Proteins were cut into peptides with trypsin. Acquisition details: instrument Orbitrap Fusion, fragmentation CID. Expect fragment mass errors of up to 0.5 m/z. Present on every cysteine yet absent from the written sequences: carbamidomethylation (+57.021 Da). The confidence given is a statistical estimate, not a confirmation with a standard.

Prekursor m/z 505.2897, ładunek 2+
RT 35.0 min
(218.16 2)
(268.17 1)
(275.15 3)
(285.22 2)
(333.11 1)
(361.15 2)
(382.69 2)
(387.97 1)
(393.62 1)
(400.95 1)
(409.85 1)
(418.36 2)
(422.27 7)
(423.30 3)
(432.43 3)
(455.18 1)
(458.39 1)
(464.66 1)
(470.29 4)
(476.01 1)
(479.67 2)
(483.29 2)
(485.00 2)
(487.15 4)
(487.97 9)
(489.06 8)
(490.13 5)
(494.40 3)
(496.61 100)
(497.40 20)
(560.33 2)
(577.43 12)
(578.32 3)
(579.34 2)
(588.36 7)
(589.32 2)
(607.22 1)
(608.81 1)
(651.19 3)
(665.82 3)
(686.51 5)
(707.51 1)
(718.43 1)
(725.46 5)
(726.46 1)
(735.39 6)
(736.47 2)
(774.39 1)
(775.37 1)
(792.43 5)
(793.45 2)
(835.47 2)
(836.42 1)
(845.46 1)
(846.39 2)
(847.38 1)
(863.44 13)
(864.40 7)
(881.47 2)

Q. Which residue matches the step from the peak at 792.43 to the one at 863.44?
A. The step is 71.01; alanine (A) has residue mass 71.04 and matches it.

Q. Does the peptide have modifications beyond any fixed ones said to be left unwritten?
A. No.

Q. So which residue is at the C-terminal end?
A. Lysine, written K.

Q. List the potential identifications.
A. QRFGVFGAK
Posterior probability: 99%
Alternative assignments: none

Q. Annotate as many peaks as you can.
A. 218.16 = y2 | 275.15 = y3 | 422.27 = y4 | 423.30 = y4 M+1 | 496.61 = p-H2O^2 | 588.36 = b5 | 589.32 = b5 M+1 | 725.46 = y7 | 726.46 = y7 M+1 | 735.39 = b6 | 736.47 = b6 M+1 | 792.43 = b7 | 793.45 = b7 M+1 | 846.39 = b8-NH3 | 847.38 = b8-NH3 M+1 | 863.44 = b8 | 881.47 = y8